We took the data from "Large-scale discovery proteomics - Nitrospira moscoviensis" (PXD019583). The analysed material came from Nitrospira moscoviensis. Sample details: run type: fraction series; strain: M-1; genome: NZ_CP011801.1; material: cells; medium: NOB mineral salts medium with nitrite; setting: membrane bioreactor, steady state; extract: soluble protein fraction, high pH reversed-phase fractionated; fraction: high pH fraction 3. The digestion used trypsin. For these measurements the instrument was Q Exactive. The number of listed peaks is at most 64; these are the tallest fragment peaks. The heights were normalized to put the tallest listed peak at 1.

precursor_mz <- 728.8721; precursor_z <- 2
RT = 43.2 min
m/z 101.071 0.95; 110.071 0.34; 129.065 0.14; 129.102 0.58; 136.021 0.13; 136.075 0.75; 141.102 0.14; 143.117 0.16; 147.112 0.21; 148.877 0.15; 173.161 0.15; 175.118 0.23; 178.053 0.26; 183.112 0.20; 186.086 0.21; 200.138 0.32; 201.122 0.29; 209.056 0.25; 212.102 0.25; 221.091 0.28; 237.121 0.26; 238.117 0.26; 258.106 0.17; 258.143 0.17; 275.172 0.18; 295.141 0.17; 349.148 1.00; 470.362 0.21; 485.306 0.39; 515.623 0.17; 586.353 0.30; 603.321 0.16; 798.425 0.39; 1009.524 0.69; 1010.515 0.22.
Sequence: YGQVPNPDTPLQK, probability 99%
Modified residues: none | Elemental formula: C65H101N17O21 | Monoisotopic mass: 1455.7358 Da | Precursor error: -4.2 ppm | Backbone bonds with an ion: 8 of 12 | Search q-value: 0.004 | Taxon: Nitrospira moscoviensis | Peptide ends: one end was not made by the enzyme | Order not fixed by the main ion series: Y1-G2, P5-N6, P7-D8, P10-L11
Peak labels:
y1: 147.112
y2: 275.172
y4: 485.306
y5: 586.353
y7: 798.425
y9: 1009.524
b2: 221.091
b3: 349.148
y1-H2O: 129.102
y2-NH3: 258.143
internal-GQ: 186.086
internal-PN: 212.102
imm. Q: 101.071
imm. Y: 136.075